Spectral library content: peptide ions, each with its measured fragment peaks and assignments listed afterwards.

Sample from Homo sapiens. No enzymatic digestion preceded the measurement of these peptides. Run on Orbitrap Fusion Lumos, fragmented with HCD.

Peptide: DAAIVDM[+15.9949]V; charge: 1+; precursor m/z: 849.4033
110.071 [3]
120.081 [5]
127.086 [4]
129.066 [2]
129.102 [11]
143.081 [3] <internal-AA>
155.081 [5]
157.133 [3]
159.076 [8] <a2>
171.076 [7]
178.219 [7]
182.044 [4]
185.165 [3]
187.071 [17] <b2>
199.107 [3]
199.179 [2]
201.123 [5] <y2-64>
204.087 [3]
213.087 [6]
226.118 [3]
226.156 [2]
230.115 [3] <a3>
254.150 [4]
258.108 [100] <b3>
263.069 [25] <internal-DM[+15.9949]>
265.121 [21] <y2>
273.992 [2]
283.140 [3]
298.139 [6]
300.156 [3]
309.600 [2]
312.156 [2]
316.132 [2]
316.151 [8] <y3-64>
328.186 [6] <internal-IVD>
330.821 [2]
336.257 [4]
343.197 [12] <a4>
357.176 [8]
362.138 [18] <y3-18>
371.192 [45] <b4>
371.219 [3]
378.095 [3]
380.148 [17] <y3>
397.208 [6]
399.224 [3] <internal-AIVD>
402.566 [2]
415.217 [8] <y4-64>
460.673 [2]
461.205 [4] <y4-18>
470.262 [7] <b5>
475.220 [2] <internal-IVDM[+15.9949]>
479.218 [7] <y4>
490.265 [3]
492.272 [4]
520.172 [5]
528.304 [3] <y5-64>
585.290 [4] <b6>
592.302 [3] <y5>
668.327 [3] <b7-64>
785.404 [5] <p-64>
816.687 [3]
821.499 [6]
831.473 [4]
Match confidence: firm

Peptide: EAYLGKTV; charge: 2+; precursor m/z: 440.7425
118.086 [5] <y1>
129.102 [33]
136.076 [100] <Y immonium>
141.102 [1]
155.082 [19]
168.113 [1]
169.097 [2]
173.092 [32] <a2>
173.129 [2]
183.077 [19] <b2-18>
185.129 [1]
186.124 [67] <internal-GK>
201.087 [19] <b2>
201.123 [5] <y2-18>
207.113 [4] <internal-AY-28>
213.123 [3]
219.134 [18] <y2>
225.135 [4]
230.150 [1] <internal-KT>
235.108 [3] <internal-AY>
242.150 [3]
249.160 [23] <internal-YL-28>
259.171 [4] <y5^2>
269.161 [6] <internal-GKT-18>
277.155 [7] <internal-YL>
287.155 [1]
287.171 [12] <internal-GKT>
299.208 [16] <internal-LGK>
305.182 [2]
318.145 [9]
329.218 [2] <y3-18>
334.176 [2] <internal-YLG>
338.218 [2]
340.703 [5] <y6^2>
346.140 [12] <b3-18>
347.229 [11] <y3>
349.212 [3]
358.245 [2]
364.151 [7] <b3>
364.234 [2]
369.213 [3]
382.245 [2]
386.240 [22] <y4-18>
400.256 [17] <internal-LGKT>
404.250 [80] <y4>
418.266 [1]
431.229 [3]
459.224 [3] <b4-18>
462.272 [8] <internal-YLGK>
476.251 [3]
499.324 [7] <y5-18>
516.246 [2] <b5-18>
517.335 [42] <y5>
527.296 [2]
545.309 [2]
563.319 [9]
573.303 [3]
662.391 [3] <y6-18>
680.398 [18] <y6>
683.350 [2]
727.379 [3]
745.389 [6] <b7-18>
751.435 [3] <y7>
763.399 [2] <b7>
Match confidence: firm

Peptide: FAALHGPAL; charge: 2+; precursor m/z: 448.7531
110.071 [12] <H immonium>
120.081 [100] <F immonium>
120.085 [2]
123.117 [2]
124.112 [3]
129.102 [5]
132.102 [11] <y1>
136.076 [5]
143.118 [2]
155.082 [3] <internal-GP>
169.097 [3] <internal-PA>
191.118 [46] <a2>
195.088 [6] <internal-HG>
202.107 [2]
203.139 [4] <y2>
211.152 [2]
219.113 [21] <b2>
226.119 [6] <internal-GPA>
251.150 [5] <internal-LH>
290.150 [4] <b3>
299.160 [3] <b6^2>
300.192 [6] <y3>
304.178 [3] <y6^2>
308.171 [2] <internal-LHG>
322.187 [19] <internal-ALH>
328.175 [32]
333.690 [3]
336.166 [2]
338.216 [2]
344.017 [2]
357.213 [10] <y4>
360.029 [2]
361.026 [4]
362.025 [6]
363.024 [2]
363.178 [4] <internal-HGPA>
365.230 [4]
369.209 [4]
379.209 [13] <internal-ALHG>
391.738 [2]
393.224 [10] <internal-AALH>
412.253 [2]
422.250 [2]
476.263 [4]
494.272 [30] <y5>
512.298 [3] <a5>
519.304 [3]
540.293 [3] <b5>
547.299 [12]
552.783 [3]
572.321 [3]
590.341 [3]
597.314 [8] <b6>
607.357 [7] <y6>
618.336 [7]
623.330 [2]
643.355 [2]
660.382 [2]
678.394 [36] <y7>
694.369 [4] <b7>
731.417 [2]
737.407 [4] <a8>
749.431 [32] <y8>
765.405 [10] <b8>
Match confidence: firm

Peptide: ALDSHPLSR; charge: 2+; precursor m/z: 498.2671
110.071 [15] <H immonium>
115.087 [5]
120.081 [4]
127.087 [7]
129.102 [29]
136.076 [30]
141.066 [4]
143.118 [5]
145.097 [4]
147.113 [6]
155.082 [7]
157.134 [31] <a2>
159.076 [8]
166.053 [6]
171.077 [8]
173.128 [4]
175.119 [5] <y1>
181.061 [4]
181.097 [13]
182.081 [9]
185.129 [14] <b2>
216.098 [5]
223.075 [6]
225.098 [9] <internal-SH>
226.118 [8]
242.114 [4]
248.160 [5]
262.151 [4] <y2>
275.103 [6]
292.129 [10]
300.155 [7] <b3>
305.177 [13] <y5^2>
340.125 [5] <internal-DSH>
348.693 [14] <y6^2>
406.206 [23] <y7^2>
462.748 [15] <y8^2>
472.288 [100] <y4>
478.240 [6]
480.224 [6]
489.259 [8] <p-18^2>
496.251 [15] <a5>
506.235 [7] <b5-18>
524.246 [12] <b5>
528.032 [5]
528.283 [5]
550.040 [5]
550.292 [6]
603.292 [4] <b6-18>
609.348 [19] <y5>
621.297 [7] <b6>
625.340 [4]
639.358 [13]
646.328 [4]
647.332 [4]
696.380 [22] <y6>
703.355 [38]
718.369 [4]
747.415 [4]
772.409 [5]
779.420 [6]
793.396 [4] <y7-18>
811.406 [60] <y7>
829.432 [4]
848.462 [6]
Match confidence: firm

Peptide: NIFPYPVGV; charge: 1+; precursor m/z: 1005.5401
115.087 [2]
120.081 [11] <F immonium>
129.102 [8]
135.859 [2]
136.076 [11] <Y immonium>
145.545 [2]
149.422 [2]
151.746 [2]
169.097 [2]
169.134 [26] <internal-PV-28>
178.217 [9]
185.128 [3]
197.129 [39] <internal-PV>
200.139 [30] <a2>
201.123 [4]
212.103 [3]
217.133 [6] <internal-FP-28>
225.757 [3]
228.134 [28] <b2>
233.128 [15] <internal-PY-28>
242.149 [3]
245.128 [10] <internal-FP>
254.150 [6] <internal-PVG>
261.124 [22] <internal-PY>
274.176 [6] <y3>
282.181 [4]
284.160 [5]
294.181 [4]
299.170 [4]
311.169 [3]
325.187 [3]
339.202 [6]
353.218 [5] <y4-18>
355.235 [3]
357.214 [4]
358.175 [13] <internal-PYP>
368.193 [3]
369.250 [3]
371.229 [100] <y4>
375.202 [20] <b3>
380.195 [5]
386.207 [7]
395.262 [3]
398.240 [3]
408.192 [12] <internal-FPY>
410.241 [7]
429.250 [8]
442.303 [4]
456.283 [3]
457.246 [8] <internal-PYPV>
470.296 [6]
472.256 [4] <b4>
481.277 [10]
496.314 [3]
534.292 [8] <y5>
548.336 [3]
551.354 [3]
594.363 [6]
604.313 [3]
612.369 [3]
631.344 [16] <y6>
672.180 [3]
778.413 [8] <y7>
783.192 [3]
Match confidence: firm

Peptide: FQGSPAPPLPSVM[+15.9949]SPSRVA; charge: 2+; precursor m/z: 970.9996
120.081 [16] <F immonium>
129.102 [10]
152.057 [8]
165.102 [8]
170.154 [15]
171.076 [8]
178.215 [11]
236.147 [6]
259.107 [6] <b2-17>
276.135 [26] <b2>
287.754 [6]
297.347 [6]
302.123 [6]
308.197 [12] <internal-PPL>
333.155 [8] <b3>
336.257 [24]
353.146 [6]
373.241 [6]
375.165 [7]
437.072 [6]
453.014 [7]
457.230 [15]
484.313 [11]
556.300 [10]
567.365 [9]
581.332 [7]
583.305 [8]
588.279 [11] <b6>
599.341 [29]
616.344 [8] <y6>
645.364 [34] <y13-64^2>
657.122 [6]
670.414 [21]
677.363 [100] <y13^2>
698.408 [66]
735.362 [6]
759.349 [7]
763.373 [10] <y7>
769.484 [21]
779.466 [11]
797.477 [92]
806.229 [7]
808.924 [7]
845.421 [9] <y8-17>
854.500 [19]
895.470 [12] <b9>
907.575 [12]
939.976 [12]
982.526 [11] <y10-64>
984.536 [9]
1046.529 [44] <y10>
1145.545 [11]
1192.665 [9] <y12-64>
1222.479 [7]
1239.498 [7]
1256.665 [17] <y12>
1289.720 [36] <y13-64>
1353.718 [61] <y13>
1424.745 [8] <y14>
1457.810 [16] <y15-64>
1469.715 [16]
1521.813 [13] <y15>
1522.819 [14] <y15 13C>
1577.773 [7]
Match confidence: firm